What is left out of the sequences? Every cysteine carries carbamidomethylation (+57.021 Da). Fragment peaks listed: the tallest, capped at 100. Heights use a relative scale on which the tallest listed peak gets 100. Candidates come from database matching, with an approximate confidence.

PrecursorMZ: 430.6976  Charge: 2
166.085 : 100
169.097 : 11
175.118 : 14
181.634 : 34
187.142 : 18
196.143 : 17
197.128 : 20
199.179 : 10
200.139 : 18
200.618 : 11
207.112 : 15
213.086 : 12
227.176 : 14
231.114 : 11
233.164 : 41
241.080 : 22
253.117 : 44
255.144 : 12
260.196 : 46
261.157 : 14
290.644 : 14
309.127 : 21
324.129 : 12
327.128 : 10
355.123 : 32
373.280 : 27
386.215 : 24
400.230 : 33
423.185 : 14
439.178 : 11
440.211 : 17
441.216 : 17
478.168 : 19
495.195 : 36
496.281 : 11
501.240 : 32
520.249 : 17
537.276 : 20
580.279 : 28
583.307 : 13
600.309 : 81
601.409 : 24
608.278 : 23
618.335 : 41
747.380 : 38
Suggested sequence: NGHEGISF (good, 95%)
Modified residues: none
Molecular formula: C37H53N11O13
Calculated mass: 859.3824 Da
Precursor mass error: -2.1 ppm
Bond coverage: 4 of 7
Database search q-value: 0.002
Source protein: Vacuole transporter chaperone complex subunit 5 (VTC5, P38966)
Protein positions: 169-176
Protein's organism: Saccharomyces cerevisiae
Residues the ladder does not order: N1-H3, E4-G5
Assigned peaks: 166.085 is y1 | 253.117 is y2 | 309.127 is b3 | 324.129 is int(GHE) | 478.168 is b5-NH3 | 495.195 is b5 | 580.279 is a6 | 608.278 is b6

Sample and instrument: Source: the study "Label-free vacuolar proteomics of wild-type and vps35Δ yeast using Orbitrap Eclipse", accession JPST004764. Sample origin: Saccharomyces cerevisiae. The sample: strain: BY4741; material: isolated vacuoles; genotype: wild type; time: stationary phase. Protein digestion was performed with trypsin. Instrument = Orbitrap Eclipse; fragmentation = HCD.